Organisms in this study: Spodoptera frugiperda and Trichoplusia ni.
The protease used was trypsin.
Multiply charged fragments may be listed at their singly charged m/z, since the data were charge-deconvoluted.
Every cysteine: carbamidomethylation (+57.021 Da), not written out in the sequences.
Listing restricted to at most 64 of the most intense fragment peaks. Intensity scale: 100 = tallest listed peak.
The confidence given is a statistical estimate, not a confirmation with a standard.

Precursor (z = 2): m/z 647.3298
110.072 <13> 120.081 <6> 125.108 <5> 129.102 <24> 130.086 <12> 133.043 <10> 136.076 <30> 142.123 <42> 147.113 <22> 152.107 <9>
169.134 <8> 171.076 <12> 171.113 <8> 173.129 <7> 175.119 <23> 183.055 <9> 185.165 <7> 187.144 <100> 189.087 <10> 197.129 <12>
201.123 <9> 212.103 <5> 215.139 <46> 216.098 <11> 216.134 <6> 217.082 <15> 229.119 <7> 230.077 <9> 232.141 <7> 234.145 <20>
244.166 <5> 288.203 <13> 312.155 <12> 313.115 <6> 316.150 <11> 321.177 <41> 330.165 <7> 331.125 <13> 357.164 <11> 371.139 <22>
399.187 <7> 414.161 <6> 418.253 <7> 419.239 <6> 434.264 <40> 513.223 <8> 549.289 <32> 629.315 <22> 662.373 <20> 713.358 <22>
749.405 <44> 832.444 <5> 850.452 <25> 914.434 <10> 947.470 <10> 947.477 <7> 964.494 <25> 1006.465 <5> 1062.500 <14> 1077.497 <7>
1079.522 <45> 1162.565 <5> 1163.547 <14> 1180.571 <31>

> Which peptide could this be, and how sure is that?
ITDNTSLDLSSK, probability 99%

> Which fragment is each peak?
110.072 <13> [unknown] 120.081 <6> [unknown] 125.108 <5> [unknown] 129.102 <24> [y1-18] 130.086 <12> [y1-17] 133.043 <10> [unknown] 136.076 <30> [unknown] 142.123 <42> [unknown] 147.113 <22> [y1] 152.107 <9> [unknown]
169.134 <8> [unknown] 171.076 <12> [int. TS-18] 171.113 <8> [unknown] 173.129 <7> [int. SL-28] 175.119 <23> [unknown] 183.055 <9> [unknown] 185.165 <7> [unknown] 187.144 <100> [a2] 189.087 <10> [int. TS] 197.129 <12> [b2-18]
201.123 <9> [int. SL] 212.103 <5> [unknown] 215.139 <46> [b2] 216.098 <11> [int. NT] 216.134 <6> [y2-18] 217.082 <15> [int. TD] 229.119 <7> [int. LD] 230.077 <9> [int. DN] 232.141 <7> [unknown] 234.145 <20> [y2]
244.166 <5> [unknown] 288.203 <13> [unknown] 312.155 <12> [b3-18] 313.115 <6> [int. TDN-18] 316.150 <11> [int. SLD] 321.177 <41> [y3] 330.165 <7> [b3] 331.125 <13> [int. TDN] 357.164 <11> [unknown] 371.139 <22> [unknown]
399.187 <7> [unknown] 414.161 <6> [unknown] 418.253 <7> [unknown] 419.239 <6> [unknown] 434.264 <40> [y4] 513.223 <8> [unknown] 549.289 <32> [y5] 629.315 <22> [unknown] 662.373 <20> [y6] 713.358 <22> [unknown]
749.405 <44> [y7] 832.444 <5> [y8-18] 850.452 <25> [y8] 914.434 <10> [unknown] 947.470 <10> [y9-17] 947.477 <7> [unknown] 964.494 <25> [y9] 1006.465 <5> [unknown] 1062.500 <14> [y10-17] 1077.497 <7> [unknown]
1079.522 <45> [y10] 1162.565 <5> [y11-18] 1163.547 <14> [y11-17] 1180.571 <31> [y11]

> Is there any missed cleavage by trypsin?
No, none.